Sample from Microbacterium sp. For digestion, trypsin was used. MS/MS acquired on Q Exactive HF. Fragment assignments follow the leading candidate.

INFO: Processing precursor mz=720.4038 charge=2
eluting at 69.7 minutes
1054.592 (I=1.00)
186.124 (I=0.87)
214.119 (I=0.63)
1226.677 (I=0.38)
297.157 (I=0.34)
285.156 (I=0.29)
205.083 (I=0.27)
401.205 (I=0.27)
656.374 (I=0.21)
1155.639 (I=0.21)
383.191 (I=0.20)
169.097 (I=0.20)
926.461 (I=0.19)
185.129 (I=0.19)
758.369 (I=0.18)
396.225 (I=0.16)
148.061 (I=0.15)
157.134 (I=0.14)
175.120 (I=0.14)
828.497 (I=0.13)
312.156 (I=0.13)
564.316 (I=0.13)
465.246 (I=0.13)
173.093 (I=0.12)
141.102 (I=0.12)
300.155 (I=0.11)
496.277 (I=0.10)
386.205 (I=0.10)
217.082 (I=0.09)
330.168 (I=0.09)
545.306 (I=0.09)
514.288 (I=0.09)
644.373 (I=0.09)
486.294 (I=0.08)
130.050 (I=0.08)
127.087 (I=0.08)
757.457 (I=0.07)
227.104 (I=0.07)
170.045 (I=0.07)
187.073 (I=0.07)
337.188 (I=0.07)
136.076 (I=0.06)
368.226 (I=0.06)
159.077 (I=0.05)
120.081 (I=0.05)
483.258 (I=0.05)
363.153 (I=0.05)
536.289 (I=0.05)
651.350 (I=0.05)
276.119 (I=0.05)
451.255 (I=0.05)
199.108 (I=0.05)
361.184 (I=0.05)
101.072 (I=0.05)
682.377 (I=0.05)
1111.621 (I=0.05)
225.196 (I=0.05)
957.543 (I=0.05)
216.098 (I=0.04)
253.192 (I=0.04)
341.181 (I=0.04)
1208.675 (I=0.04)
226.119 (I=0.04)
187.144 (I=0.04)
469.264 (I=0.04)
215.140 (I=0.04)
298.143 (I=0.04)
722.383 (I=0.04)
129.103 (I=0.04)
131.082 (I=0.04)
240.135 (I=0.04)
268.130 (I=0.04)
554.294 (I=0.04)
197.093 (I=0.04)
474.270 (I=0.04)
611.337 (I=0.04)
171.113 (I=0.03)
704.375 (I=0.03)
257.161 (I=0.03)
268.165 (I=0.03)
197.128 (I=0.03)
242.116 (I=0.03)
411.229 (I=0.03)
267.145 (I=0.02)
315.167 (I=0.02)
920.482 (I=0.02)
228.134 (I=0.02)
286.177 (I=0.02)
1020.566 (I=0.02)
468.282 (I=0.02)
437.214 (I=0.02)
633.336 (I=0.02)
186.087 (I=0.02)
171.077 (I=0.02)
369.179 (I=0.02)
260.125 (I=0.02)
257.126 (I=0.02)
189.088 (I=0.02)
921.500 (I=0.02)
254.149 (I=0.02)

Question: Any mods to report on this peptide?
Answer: No, none.

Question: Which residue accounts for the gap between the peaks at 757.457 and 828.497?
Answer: Spacing 71.040 -> alanine (A), residue mass 71.037.

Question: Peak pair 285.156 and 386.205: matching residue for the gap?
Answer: That is a gap of 101.049, so it matches threonine (T) (residue mass 101.048).

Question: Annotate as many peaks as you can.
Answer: 1054.592 y10, 186.124 a2, 214.119 b2, 1226.677 y12, 285.156 b3, 1155.639 y11, 185.129 int AL, 157.134 int AL-CO, 175.120 y1, 828.497 y8, 465.246 b5-H2O, 173.093 int AT, 300.155 int LGE, 386.205 b4, 545.306 y5, 644.373 y6, 757.457 y7, 227.104 int PE, 187.073 int GE, 159.077 int GE-CO, 483.258 b5, 199.108 int TP, 361.184 y3, 957.543 y9, 1208.675 y12-H2O, 298.143 int PEA, 268.130 b3-NH3, 197.093 b2-NH3, 474.270 y4, 171.113 int VA, 257.161 a3, 267.145 b3-H2O, 369.179 b4-NH3

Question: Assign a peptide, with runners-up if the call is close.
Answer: NVATPEALVALGER (confidence 90%)

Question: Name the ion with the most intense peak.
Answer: At m/z 1054.592 the ion is y10, which denotes the last 10 residues (PEALVALGER), charge 1+.